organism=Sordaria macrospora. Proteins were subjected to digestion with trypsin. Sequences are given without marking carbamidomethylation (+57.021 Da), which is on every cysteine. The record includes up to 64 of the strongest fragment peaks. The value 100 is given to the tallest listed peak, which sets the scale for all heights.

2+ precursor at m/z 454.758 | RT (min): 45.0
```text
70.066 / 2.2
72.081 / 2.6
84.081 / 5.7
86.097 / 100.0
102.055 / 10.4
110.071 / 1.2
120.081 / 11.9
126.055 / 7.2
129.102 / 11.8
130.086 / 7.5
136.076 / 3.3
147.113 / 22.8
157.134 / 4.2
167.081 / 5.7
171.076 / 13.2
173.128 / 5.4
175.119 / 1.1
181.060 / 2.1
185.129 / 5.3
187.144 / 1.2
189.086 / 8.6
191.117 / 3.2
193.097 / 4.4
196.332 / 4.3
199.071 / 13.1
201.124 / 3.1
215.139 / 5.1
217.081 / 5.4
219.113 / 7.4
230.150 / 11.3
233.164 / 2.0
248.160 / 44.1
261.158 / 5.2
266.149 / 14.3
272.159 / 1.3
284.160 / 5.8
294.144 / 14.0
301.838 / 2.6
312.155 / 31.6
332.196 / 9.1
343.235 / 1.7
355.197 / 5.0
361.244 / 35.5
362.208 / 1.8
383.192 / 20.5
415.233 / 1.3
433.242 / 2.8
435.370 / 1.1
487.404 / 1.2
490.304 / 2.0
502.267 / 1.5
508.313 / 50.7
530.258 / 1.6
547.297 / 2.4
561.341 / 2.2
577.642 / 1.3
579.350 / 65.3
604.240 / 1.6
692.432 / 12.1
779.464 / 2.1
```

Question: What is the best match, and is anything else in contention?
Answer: ESLAFLTK, probability 0.99

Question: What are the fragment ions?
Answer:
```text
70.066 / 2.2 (?)
72.081 / 2.6 (?)
84.081 / 5.7 (immonium K-NH3)
86.097 / 100.0 (immonium L/I)
102.055 / 10.4 (a1)
110.071 / 1.2 (?)
120.081 / 11.9 (immonium F)
126.055 / 7.2 (?)
129.102 / 11.8 (y1-H2O)
130.086 / 7.5 (y1-NH3)
136.076 / 3.3 (?)
147.113 / 22.8 (y1)
157.134 / 4.2 (internal LA-CO)
167.081 / 5.7 (?)
171.076 / 13.2 (?)
173.128 / 5.4 (internal SL-CO)
175.119 / 1.1 (?)
181.060 / 2.1 (?)
185.129 / 5.3 (internal LA)
187.144 / 1.2 (internal LT-CO)
189.086 / 8.6 (a2)
191.117 / 3.2 (internal AF-CO)
193.097 / 4.4 (?)
196.332 / 4.3 (?)
199.071 / 13.1 (b2-H2O)
201.124 / 3.1 (internal SL)
215.139 / 5.1 (internal LT)
217.081 / 5.4 (b2)
219.113 / 7.4 (internal AF)
230.150 / 11.3 (y2-H2O)
233.164 / 2.0 (internal FL-CO)
248.160 / 44.1 (y2)
261.158 / 5.2 (internal FL)
266.149 / 14.3 (?)
272.159 / 1.3 (internal SLA)
284.160 / 5.8 (?)
294.144 / 14.0 (?)
301.838 / 2.6 (?)
312.155 / 31.6 (b3-H2O)
332.196 / 9.1 (internal LAF)
343.235 / 1.7 (y3-H2O)
355.197 / 5.0 (?)
361.244 / 35.5 (y3)
362.208 / 1.8 (internal FLT)
383.192 / 20.5 (b4-H2O)
415.233 / 1.3 (?)
433.242 / 2.8 (internal AFLT)
435.370 / 1.1 (?)
487.404 / 1.2 (?)
490.304 / 2.0 (y4-H2O)
502.267 / 1.5 (?)
508.313 / 50.7 (y4)
530.258 / 1.6 (b5-H2O)
547.297 / 2.4 (?)
561.341 / 2.2 (y5-H2O)
577.642 / 1.3 (?)
579.350 / 65.3 (y5)
604.240 / 1.6 (?)
692.432 / 12.1 (y6)
779.464 / 2.1 (y7)
```

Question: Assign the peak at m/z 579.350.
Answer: m/z 579.350, ion y5, the last 5 residues (AFLTK), charge 1+.

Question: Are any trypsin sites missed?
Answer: No site was missed.

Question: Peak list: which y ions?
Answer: y1, y2, y3, y4, y5, y6 and y7.